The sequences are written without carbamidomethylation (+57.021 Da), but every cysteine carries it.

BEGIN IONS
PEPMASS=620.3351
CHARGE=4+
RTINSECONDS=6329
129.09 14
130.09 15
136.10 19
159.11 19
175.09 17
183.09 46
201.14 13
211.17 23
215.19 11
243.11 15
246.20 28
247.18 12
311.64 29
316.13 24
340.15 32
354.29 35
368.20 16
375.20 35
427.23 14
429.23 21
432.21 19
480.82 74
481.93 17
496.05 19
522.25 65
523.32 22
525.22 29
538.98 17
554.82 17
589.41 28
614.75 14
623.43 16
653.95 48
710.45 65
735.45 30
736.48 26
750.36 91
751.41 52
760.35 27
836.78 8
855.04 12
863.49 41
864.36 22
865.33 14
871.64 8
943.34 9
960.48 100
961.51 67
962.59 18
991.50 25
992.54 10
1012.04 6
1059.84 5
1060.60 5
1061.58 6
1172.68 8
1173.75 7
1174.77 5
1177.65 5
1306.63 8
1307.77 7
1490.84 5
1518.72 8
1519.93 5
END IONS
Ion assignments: 960.48 (y8+); 750.36 (y6+); 480.82 (y8++); 961.51 (y8+ isotope); 710.45 (b12++); 522.25 (y4+); 751.41 (y6+ isotope); 653.95 (b11++); 863.49 (y7+ or b8+); 375.20 (y3+); 735.45 (b7+); 525.22 (b5+); 311.64 (b6++ or y5++); 589.41 (b10++); 246.20 (y2+); 760.35 (b13++); 991.50 (b9+); 523.32 (y4+ isotope); 432.21 (b8++ or y7++); 159.11 (Imm-W); 175.09 (y1+); 368.20 (b7++); 129.09 (a2+); 992.54 (b9+ isotope); 1172.68 (y10+); 1518.72 (b13+); 1306.63 (b11+); 1173.75 (y10+ isotope); 1307.77 (b11+ isotope); 1490.84 (a13+); 1177.65 (b10+)
Leading candidate: GVRPDPLQQWELVPIEVFEAR
Est. probability: 99%
Molecular formula: C114H176N30O32; Precursor error: +1.9 ppm; Share of listed intensity explained: 65%; Bond coverage: 12 of 20; Order taken from the database: G1-D5, P6-L7, P14-I15, E16-V17

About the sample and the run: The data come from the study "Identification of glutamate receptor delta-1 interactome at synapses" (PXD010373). The sample is from Mus musculus. The sample: strain: Swiss; material: brain synaptic membrane fraction; time: postnatal day 15; extract: immunoprecipitation, on-bead tryptic digest. Digestion of the proteins employed trypsin. How were the spectra acquired? On Orbitrap Fusion Lumos, using HCD. Fragment m/z values are accurate only to about 0.5.